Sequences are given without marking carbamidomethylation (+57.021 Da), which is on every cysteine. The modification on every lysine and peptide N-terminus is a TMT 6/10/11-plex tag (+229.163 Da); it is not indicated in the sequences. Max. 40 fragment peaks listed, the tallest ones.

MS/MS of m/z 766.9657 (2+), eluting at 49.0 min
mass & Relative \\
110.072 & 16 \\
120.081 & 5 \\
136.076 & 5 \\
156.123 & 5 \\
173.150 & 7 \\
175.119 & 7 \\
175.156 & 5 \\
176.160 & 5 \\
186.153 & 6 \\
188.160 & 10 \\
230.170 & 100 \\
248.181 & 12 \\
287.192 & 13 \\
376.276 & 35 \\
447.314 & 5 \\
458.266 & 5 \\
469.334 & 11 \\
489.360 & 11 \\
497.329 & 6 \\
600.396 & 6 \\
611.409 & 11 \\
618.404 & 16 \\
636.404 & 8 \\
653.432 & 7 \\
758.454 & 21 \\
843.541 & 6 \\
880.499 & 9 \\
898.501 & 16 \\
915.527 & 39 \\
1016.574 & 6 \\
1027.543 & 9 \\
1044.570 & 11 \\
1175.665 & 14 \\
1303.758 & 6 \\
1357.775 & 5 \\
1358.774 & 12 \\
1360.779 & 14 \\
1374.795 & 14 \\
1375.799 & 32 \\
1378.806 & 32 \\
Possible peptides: {"GPIRFDEIK": "99%"}
Monoisotopic mass: 1531.9128 Da
Precursor error: +2.6 ppm
Share of listed intensity explained: 60%
Backbone bonds with an ion: 6 of 8
Source protein: Titin (Ttn, A2ASS6)
Position in protein: 29451-29459
Order not shown by the fragments: P2-I3, F5-D6
Fragment assignments: 120.081 [imm F], 230.170 [intact tag], 287.192 [b1], 376.276 [y1], 458.266 [b6^2], 469.334 [a3], 489.360 [y2], 497.329 [b3], 600.396 [y3-18], 618.404 [y3], 636.404 [b4-17], 653.432 [b4], 758.454 [parent-17^2], 880.499 [y5], 898.501 [b6-17], 915.527 [b6], 1016.574 [a7], 1027.543 [b7-17], 1044.570 [b7]

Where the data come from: Sample species: Mus musculus. Conditions of this sample: material: skeletal muscle. Proteins were cut into peptides with trypsin. These spectra were measured on Q Exactive HF.